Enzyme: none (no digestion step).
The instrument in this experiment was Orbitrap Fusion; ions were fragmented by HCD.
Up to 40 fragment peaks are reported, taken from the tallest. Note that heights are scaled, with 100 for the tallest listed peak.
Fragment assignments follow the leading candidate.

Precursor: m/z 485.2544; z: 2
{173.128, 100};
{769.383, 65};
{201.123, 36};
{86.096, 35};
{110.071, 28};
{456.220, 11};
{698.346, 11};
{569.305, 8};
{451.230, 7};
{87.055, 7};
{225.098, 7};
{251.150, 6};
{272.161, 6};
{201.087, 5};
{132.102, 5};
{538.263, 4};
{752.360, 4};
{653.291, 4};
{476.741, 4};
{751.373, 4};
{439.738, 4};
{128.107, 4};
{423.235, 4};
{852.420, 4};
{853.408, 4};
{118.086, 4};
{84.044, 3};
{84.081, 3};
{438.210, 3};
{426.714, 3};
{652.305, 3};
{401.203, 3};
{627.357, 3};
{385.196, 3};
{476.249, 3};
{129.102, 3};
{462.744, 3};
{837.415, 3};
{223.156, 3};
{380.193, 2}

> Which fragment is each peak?
118.09: y1 +V, 456.22: y4 +HNS, 569.31: y5 +L, 698.35: y6 +E, 769.38: y7 +A, 385.20: y7^2, 201.12: b2 +SI, 272.16: b3 +A, 401.20: b4 +E, 852.42: b8, 426.71: b8^2, 438.21: y4-H2O, 751.37: y7-H2O, 752.36: y7-NH3, 173.13: a2, 476.25: p-H2O^2, 476.74: p-NH3^2, 201.09: internal-AE, 223.16: internal-LH-CO, 251.15: internal-LH, 380.19: internal-ELH, 451.23: internal-AELH, 84.04: immonium E-H2O, 86.10: immonium L/I, 87.06: immonium N, 110.07: immonium H

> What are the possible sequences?
SIAELHNSV (almost certain)